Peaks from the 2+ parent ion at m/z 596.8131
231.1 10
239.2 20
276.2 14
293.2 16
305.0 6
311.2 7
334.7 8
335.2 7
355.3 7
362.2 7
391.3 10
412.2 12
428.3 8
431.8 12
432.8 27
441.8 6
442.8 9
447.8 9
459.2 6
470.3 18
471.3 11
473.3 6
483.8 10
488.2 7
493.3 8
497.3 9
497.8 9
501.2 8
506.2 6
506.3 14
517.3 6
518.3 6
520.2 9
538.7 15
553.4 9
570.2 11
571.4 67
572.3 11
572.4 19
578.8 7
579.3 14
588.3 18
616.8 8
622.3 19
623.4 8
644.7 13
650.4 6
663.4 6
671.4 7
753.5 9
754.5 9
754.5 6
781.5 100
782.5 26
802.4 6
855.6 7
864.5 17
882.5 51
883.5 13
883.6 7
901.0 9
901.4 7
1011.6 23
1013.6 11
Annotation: [(311.2, "y2"), (412.2, "y3"), (622.3, "y5"), (355.3, "b3"), (470.3, "b4"), (571.4, "b5"), (781.5, "b7"), (882.5, "b8"), (441.8, "b8++"), (1011.6, "b9"), (293.2, "y2-H2O"), (239.2, "b2-NH3"), (553.4, "b5-H2O"), (650.4, "b6-H2O"), (864.5, "b8-H2O"), (753.5, "a7"), (572.3, "b5 iso1"), (623.4, "y5 iso1"), (782.5, "b7 iso1"), (883.5, "b8 iso1")]
ID: RVVDTPITEY
Certainty: very strong, 99%
Alternatives: -
Modifications: none
Elemental formula: C53H85N13O18
Calculated monoisotopic mass: 1191.6136 Da
Precursor mass error: -1.6 ppm
Share of listed intensity explained: 51%
Bond coverage: 6 of 9
Organism: Saccharomyces cerevisiae
Observed mass: 1191.612 Da
Termini: one end was not made by the enzyme
Order taken from the database: R1-V3, P6-I7

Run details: The material is from Saccharomyces cerevisiae. Sample details: strain: BY4741; material: isolated vacuoles; genotype: wild type; time: stationary phase. The protein sample was treated with trypsin for digestion. MS2 resolution: low (0.5 m/z tolerance).